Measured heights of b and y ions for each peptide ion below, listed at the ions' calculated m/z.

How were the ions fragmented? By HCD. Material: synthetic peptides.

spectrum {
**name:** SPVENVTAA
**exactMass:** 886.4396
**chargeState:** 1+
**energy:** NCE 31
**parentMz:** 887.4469
MZ;abundance;assignment
185.0921;18;b2
284.1605;44;b3
413.2031;34;b4
527.2460;100;b5
626.3144;91;b6
727.3621;13;b7
}

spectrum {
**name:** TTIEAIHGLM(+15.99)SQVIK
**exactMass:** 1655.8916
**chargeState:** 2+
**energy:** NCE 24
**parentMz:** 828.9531
MZ;abundance;assignment
147.1128;17;y1
203.1026;7;b2
260.1969;26;y2
359.2653;13;y3
445.2293;13;b4
514.7815;16;y9^2
516.2664;37;b5
571.3235;5;y10^2
574.3559;9;y5
606.8421;17;y11^2
629.3505;21;b6
649.8241;24;b12^2
671.3634;16;y12^2
699.3583;37;b13^2
721.3913;9;y6
727.9054;26;y13^2
755.9003;7;b14^2
766.4094;37;b7
778.4293;6;y14^2
823.4308;12;b8
834.4753;8;y7
891.4968;71;y8
936.5149;13;b9
1028.5558;100;y9
1083.5503;10;b10
1141.6398;25;y10
1212.6769;12;y11
1298.6409;12;b12
1341.7195;8;y12
1397.7094;25;b13
1454.8036;3;y13
1510.7933;17;b14
}

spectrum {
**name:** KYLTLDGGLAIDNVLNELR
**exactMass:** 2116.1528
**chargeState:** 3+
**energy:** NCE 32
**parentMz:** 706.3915
MZ;abundance;assignment
175.1190;14;y1
288.2030;17;y2
405.2496;6;b3
417.2456;6;y3
516.7899;4;b10^2
531.2885;35;y4
619.3813;14;b5
630.8453;3;b12^2
644.3726;100;y5
734.4083;5;b6
737.4010;3;b14^2
743.4410;16;y6
848.4512;22;b8
857.4839;28;y7
961.5353;28;b9
972.5109;52;y8
1032.5724;48;b10
1085.5950;14;y9
1145.6565;7;b11
1156.6321;5;y10
1260.6835;8;b12
1374.7263;7;b13
}

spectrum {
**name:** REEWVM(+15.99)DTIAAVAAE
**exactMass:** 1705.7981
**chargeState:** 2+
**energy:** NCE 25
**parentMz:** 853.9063
MZ;abundance;assignment
148.0604;10;y1
219.0975;11;y2
290.1347;11;y3
389.2031;6;y4
415.1936;1;b3
460.2402;3;y5
531.2773;2;y6
532.2293;9;b8^2
588.7713;23;b9^2
601.2729;2;b4
624.2899;90;b10^2
659.8085;100;b11^2
700.3413;8;b5
709.3427;35;b12^2
744.8612;17;b13^2
780.3798;3;b14^2
847.3767;2;b6
962.4036;2;b7
1063.4513;6;b8
1176.5354;9;b9
1247.5725;9;b10
1318.6096;21;b11
1417.6780;12;b12
1488.7151;3;b13
}

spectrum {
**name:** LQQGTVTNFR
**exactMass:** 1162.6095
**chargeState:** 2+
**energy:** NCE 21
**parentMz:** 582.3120
MZ;abundance;assignment
175.1190;2;y1
242.1499;89;b2
322.1874;4;y2
370.2085;23;b3
427.2299;3;b4
436.2303;5;y3
461.7407;25;y8^2
525.7700;17;y9^2
528.2776;4;b5
537.2780;20;y4
627.3461;6;b6
636.3464;11;y5
728.3937;1;b7
737.3940;8;y6
794.4155;43;y7
842.4366;1;b8
922.4741;100;y8
}

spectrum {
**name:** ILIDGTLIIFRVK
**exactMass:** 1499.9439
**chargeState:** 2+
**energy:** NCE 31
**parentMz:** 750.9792
MZ;abundance;assignment
147.1128;22;y1
227.1754;100;b2
549.3508;12;y4
581.3531;9;y10^2
613.3555;8;b6
637.8952;50;y11^2
662.4348;36;y5
694.4372;27;y12^2
775.5189;37;y6
888.6029;30;y7
1046.6721;39;y9
1161.6990;82;y10
1274.7831;72;y11
}

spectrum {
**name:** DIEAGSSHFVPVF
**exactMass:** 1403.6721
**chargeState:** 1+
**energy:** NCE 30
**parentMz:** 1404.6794
MZ;abundance;assignment
358.1609;2;b3
362.2074;3;y3
429.1980;3;b4
486.2195;5;b5
573.2515;3;b6
660.2835;3;b7
745.4032;4;y6
797.3424;54;b8
944.4108;100;b9
1043.4792;82;b10
1140.5320;3;b11
1239.6005;5;b12
}

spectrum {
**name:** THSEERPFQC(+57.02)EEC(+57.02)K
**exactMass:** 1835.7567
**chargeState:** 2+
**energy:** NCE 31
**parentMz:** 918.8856
MZ;abundance;assignment
147.1128;10;y1
239.1139;100;b2
307.1435;95;y2
326.1459;17;b3
436.1860;21;y3
455.1885;11;b4
565.2286;9;y4
584.2311;12;b5
691.7950;7;y10^2
701.2962;13;b11^2
725.2593;23;y5
740.3322;33;b6
765.8175;39;b12^2
799.8323;37;y12^2
845.8328;22;b13^2
853.3179;11;y6
868.3618;21;y13^2
984.4534;11;b8
1097.4391;27;y8
1112.5120;26;b9
1253.5402;19;y9
1382.5828;15;y10
1401.5852;25;b11
1511.6254;9;y11
1530.6278;44;b12
1598.6573;39;y12
}